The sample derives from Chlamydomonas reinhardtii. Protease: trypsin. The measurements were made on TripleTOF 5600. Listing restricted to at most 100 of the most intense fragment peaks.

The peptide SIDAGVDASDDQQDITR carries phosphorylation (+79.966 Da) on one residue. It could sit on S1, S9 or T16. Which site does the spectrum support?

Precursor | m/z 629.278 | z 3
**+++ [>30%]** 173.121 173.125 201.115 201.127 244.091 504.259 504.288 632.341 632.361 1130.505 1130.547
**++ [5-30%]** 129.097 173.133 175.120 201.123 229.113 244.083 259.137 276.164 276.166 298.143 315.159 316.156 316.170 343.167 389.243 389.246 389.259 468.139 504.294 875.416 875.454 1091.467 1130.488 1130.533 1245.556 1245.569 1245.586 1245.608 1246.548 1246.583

Supporting ion data: y2 at 276.166, y3 at 389.246 and y5 at 632.341. Fit: S9, not T16. b2 at 201.123 and b3 at 316.156 can be matched with the modification on S9, but not with it on S1. The modification resides on S9; written in full, SIDAGVDAS[Phospho]DDQQDITR.

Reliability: 98%
Marked peaks:
a2 173.125
y1 175.120
b2 201.123
internal-DAG 244.091
y2-NH3 259.137
y2 276.166
b3-H2O 298.143
b3 316.156
y3 389.246
y5 632.341
y7 875.416
y10-H3PO4 1130.505
y11-H3PO4 1245.556